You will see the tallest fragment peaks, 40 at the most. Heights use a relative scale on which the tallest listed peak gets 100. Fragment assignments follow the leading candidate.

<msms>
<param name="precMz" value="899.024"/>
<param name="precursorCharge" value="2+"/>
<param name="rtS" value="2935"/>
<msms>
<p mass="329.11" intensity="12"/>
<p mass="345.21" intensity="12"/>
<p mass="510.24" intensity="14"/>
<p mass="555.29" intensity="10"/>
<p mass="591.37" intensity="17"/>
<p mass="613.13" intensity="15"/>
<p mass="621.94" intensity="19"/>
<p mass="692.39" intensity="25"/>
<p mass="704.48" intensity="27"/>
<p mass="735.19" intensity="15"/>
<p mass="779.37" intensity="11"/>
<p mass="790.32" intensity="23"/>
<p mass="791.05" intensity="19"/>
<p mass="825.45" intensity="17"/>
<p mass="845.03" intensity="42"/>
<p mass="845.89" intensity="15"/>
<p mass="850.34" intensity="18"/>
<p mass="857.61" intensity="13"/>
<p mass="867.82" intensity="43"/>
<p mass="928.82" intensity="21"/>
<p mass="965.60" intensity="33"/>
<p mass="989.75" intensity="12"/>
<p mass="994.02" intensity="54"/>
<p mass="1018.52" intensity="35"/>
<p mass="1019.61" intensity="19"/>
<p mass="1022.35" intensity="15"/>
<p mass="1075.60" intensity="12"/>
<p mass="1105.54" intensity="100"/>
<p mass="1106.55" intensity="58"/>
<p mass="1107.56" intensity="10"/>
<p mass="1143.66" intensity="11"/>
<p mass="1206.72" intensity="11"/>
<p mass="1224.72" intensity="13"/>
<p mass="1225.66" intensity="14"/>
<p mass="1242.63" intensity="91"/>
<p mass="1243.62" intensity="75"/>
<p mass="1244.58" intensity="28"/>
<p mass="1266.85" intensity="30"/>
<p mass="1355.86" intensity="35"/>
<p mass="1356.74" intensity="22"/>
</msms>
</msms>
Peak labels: 345.21 is y3, 591.37 is y5, 704.48 is y6, 1018.52 is y9, 1105.54 is y10, 1242.63 is y11, 621.94 is y11 2+, 1355.86 is y12, 735.19 is y13 2+, 329.11 is b3, 555.29 is b5, 692.39 is b6, 779.37 is b7, 1206.72 is b11, 1224.72 is y11-H2O, 1225.66 is y11-NH3, 1075.60 is b10-H2O, 1019.61 is y9 13C, 1106.55 is y10 13C, 1243.62 is y11 13C, 1356.74 is y12 13C
Candidates, best first:
#1 SLQILHSQSVLFVGLR (99%)
PTMs: none
Formula: C82H137N23O22
Monoisotopic mass: 1796.0309 Da
Explained intensity: 59%
Cleavages seen: 8 of 15
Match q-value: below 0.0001
Protein match: Semaphorin-5A (SEMA5A, Q13591)
Position in protein: 461-476
Protein's organism: Homo sapiens
Observed mass: 1796.033 Da
Order taken from the database: S1-Q3, Q8-V10, F12-V13, G14-R16

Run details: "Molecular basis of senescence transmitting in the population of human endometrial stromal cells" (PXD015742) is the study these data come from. The sample derives from Homo sapiens. Sample conditions: strain: endometrial stromal cells from menstrual blood; material: conditioned medium (secretome); treatment: sublethal H2O2 oxidative stress (senescent); time: 7 days after oxidative stress; medium: serum-free DMEM/F12, 16 h conditioning. enzyme=trypsin. Tandem mass spectra were obtained on LTQ Orbitrap Velos. Fragments were measured at unit resolution, so match them within 0.5 m/z.